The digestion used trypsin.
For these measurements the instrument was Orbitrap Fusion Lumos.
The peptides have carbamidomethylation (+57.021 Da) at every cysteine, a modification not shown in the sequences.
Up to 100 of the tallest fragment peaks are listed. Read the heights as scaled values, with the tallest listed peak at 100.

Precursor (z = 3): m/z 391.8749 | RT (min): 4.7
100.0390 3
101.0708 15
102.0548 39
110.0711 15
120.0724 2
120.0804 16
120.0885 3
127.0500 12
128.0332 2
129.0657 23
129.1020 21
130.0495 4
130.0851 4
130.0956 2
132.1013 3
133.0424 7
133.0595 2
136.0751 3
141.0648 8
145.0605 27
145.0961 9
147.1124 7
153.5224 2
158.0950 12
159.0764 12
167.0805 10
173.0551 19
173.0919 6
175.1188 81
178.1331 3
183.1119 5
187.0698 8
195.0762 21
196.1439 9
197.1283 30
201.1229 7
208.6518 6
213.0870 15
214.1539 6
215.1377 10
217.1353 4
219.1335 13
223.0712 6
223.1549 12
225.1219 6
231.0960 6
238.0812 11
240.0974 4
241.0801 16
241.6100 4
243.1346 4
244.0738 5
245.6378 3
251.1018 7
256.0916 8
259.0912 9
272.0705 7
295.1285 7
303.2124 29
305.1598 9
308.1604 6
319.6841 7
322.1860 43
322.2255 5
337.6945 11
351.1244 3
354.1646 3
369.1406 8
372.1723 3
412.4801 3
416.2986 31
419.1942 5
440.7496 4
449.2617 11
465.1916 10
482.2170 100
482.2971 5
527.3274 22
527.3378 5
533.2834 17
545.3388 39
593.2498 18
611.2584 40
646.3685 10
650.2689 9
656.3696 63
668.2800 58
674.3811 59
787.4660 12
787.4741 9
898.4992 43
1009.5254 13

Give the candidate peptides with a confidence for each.
* EEQIEELKR 99%

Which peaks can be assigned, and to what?
y1+ (175.1188), y5-H2O+ (656.3696), y5+ (674.3811), y7-NH3+ (898.4992), b5-H2O+ (611.2584), y4+ (545.3388), a1+ (102.0548), y3+ (416.2986), y2+ (303.2124), y4-H2O+ (527.3274), b2-H2O+ (241.0801), immonium Q (101.0708), y6+ (787.4660), y5++ (337.6945), y7-H2O++ (449.2617), int IE-CO (215.1377), b2+ (259.0912), b3-H2O+ (369.1406), y3++ (208.6518), a2+ (231.0960), int IE-H2O (225.1219), int IE (243.1346), int IEE (372.1723), int IEE-H2O (354.1646)

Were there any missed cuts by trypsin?
Yes; the enzyme missed 1, after K8.

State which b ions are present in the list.
b2.

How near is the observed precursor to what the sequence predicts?
The calculated value is m/z 391.8752, and the resulting error is -0.7 ppm.

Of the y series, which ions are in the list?
y1, y2, y3, y4, y5 and y6.